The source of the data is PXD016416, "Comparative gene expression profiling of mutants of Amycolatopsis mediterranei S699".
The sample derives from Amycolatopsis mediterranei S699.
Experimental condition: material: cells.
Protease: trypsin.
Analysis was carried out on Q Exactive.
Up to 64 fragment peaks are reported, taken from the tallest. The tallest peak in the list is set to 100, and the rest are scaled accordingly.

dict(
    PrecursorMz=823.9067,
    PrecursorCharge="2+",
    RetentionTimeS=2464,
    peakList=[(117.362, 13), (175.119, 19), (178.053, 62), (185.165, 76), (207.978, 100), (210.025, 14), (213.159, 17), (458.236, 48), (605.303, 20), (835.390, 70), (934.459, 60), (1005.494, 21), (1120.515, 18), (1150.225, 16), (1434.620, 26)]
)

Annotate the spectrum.
185.165	a2
835.390	y7
934.459	y8
458.236	y4
1005.494	y9
605.303	y5
175.119	y1
1120.515	y10
213.159	b2

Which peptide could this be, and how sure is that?
LVADGADAVTEFPADR (0.99)

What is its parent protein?
6-deoxyerythronolide-B synthase (RAM_03155, A0A9R0NR57), residues 2219 to 2234.

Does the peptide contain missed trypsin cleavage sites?
No site was missed.